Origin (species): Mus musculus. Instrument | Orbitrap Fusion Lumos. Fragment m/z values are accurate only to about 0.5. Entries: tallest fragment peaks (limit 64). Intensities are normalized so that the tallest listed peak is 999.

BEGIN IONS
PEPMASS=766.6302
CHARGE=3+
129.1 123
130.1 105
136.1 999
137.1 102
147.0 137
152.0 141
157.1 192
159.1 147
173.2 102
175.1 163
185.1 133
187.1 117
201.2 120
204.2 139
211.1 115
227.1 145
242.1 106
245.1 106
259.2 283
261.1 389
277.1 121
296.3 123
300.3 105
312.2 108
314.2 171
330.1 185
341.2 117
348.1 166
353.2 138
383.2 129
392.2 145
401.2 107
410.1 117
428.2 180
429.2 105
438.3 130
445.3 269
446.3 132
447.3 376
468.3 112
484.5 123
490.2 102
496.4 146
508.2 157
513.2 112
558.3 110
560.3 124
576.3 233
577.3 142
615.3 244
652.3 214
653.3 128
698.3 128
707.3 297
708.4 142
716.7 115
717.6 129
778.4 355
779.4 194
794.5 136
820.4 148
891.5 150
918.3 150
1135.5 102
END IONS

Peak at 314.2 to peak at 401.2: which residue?
The gap comes to 87.0. The residue that fits is serine (S), residue mass 87.0.

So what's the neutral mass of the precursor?
It is 2296.869 Da, since (m/z − 1.00728) × 3 gives that value.

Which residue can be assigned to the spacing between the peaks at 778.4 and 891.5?
A difference of 113.1 is observed; it matches leucine or isoleucine (L/I), residue mass 113.1.

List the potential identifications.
{"SPESLS[Phospho]S[Phospho]PAM[Oxidation]EDLAMEWGGK": 0.85, "SPES[Phospho]LSS[Phospho]PAM[Oxidation]EDLAMEWGGK": 0.10}
The site of the modification is ambiguous.

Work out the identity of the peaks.
129.1 is y1-H2O, 147.0 is y1, 157.1 is a2, 159.1 is immonium W, 185.1 is b2, 204.2 is y2, 261.1 is y3, 314.2 is b3, 383.2 is b4-H2O, 401.2 is b4, 447.3 is y4, 558.3 is y5-H2O, 576.3 is y5, 707.3 is y6, 708.4 is y6 isotope, 778.4 is y7, 779.4 is y7 isotope, 891.5 is y8, 918.3 is b9-H3PO4, 1135.5 is y10

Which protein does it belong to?
Microtubule-associated protein 1A (Map1a, Q9QYR6), residues 1310 to 1329.

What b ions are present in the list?
b2, b3 and b4.

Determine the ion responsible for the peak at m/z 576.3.
Ion y5 is the peak at m/z 576.3: the last 5 residues (EWGGK), charge 1+.

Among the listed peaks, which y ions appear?
y1, y2, y3, y4, y5, y6, y7, y8 and y10.